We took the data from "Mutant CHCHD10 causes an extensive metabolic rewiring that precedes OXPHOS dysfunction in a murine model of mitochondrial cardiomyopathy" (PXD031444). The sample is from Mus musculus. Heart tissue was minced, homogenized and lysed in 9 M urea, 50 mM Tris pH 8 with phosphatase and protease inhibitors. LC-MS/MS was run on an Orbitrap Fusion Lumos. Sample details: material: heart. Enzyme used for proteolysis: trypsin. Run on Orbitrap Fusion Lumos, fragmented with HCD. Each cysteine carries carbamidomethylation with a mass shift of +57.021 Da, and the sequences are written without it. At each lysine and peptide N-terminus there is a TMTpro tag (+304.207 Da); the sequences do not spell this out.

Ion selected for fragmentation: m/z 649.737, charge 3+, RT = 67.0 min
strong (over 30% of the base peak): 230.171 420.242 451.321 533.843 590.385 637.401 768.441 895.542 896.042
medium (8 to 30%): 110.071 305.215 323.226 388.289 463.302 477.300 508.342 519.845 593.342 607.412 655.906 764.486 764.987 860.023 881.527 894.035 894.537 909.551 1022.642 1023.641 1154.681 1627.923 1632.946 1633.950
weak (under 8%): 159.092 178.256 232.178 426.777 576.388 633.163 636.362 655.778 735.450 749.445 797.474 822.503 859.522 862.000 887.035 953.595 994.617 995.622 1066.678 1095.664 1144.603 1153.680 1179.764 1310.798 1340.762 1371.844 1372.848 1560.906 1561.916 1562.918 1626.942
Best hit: DKTIIMWK (0.99)
Elemental formula: C72[13C]21H154N14[15N]6O21S
Monoisotopic mass: 1946.1845 Da
Explained intensity: 41%
Backbone bonds with an ion: 7 of 7
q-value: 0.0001
Protein match: Small ribosomal subunit protein RACK1 (Rack1, P68040)
Location: 37-44
Organism: Mus musculus
Measured neutral mass: 1946.189 Da
Order not shown by the fragments: none
Matched peaks: 159.092 Imm-W; 305.215 whole tag; 420.242 b(1); 426.777 b(2)^2+; 451.321 y(1); 477.300 b(3)^2+; 533.843 b(4)^2+; 590.385 b(5)^2+; 637.401 y(2); 655.906 b(6)^2+; 764.486 y(7)^2+; 764.987 y(7)^2+ 13C; 768.441 y(3); 881.527 y(4); 953.595 b(3); 994.617 y(5); 995.622 y(5) 13C; 1066.678 b(4); 1095.664 y(6); 1179.764 b(5); 1310.798 b(6)